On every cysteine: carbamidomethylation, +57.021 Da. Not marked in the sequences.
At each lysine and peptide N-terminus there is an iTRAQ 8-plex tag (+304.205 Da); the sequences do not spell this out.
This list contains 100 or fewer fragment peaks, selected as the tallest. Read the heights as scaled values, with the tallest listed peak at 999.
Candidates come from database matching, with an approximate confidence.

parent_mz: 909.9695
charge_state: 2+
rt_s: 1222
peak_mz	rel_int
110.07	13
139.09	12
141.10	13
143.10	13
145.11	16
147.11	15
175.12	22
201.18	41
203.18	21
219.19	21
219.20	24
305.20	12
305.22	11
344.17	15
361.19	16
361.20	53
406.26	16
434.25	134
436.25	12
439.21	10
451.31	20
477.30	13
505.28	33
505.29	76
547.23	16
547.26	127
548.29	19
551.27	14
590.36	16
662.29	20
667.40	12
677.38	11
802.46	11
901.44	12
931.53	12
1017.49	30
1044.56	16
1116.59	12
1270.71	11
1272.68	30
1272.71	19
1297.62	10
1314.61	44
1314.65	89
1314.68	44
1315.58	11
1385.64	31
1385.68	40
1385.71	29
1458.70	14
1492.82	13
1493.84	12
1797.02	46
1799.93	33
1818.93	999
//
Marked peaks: y1 (175.12), y2 (361.20), y4 (547.26), y5 (662.29), y8 (1017.49), y11 (1314.65), y12 (1385.68), b1 (434.25), b2 (505.29), b5 (802.46), b7 (1044.56), b9 (1272.68), y2-17 (344.17), y11-17 (1297.62), a1 (406.26), a2 (477.30), precursor-17^2 (901.44), precursor (1818.93)
Match: EAPTVNQIDGEWR
Certainty: 0.99
Modifications: only the fixed ones
Molecular formula: C72[13C]7H123N22[15N]O26
Calculated mass: 1817.9215 Da
Intensity explained: 70%
Cleavages seen: 8 of 12
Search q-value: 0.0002
Observed mass: 1817.924 Da

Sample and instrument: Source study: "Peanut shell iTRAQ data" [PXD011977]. The biological source of the sample is Arachis hypogaea. Recorded for this sample: run type: fraction series; material: shell; extract: high-pH reversed-phase peptide fraction; itraq channels: mixed treatment conditions. The sample was digested using trypsin. Spectra from TripleTOF 5600.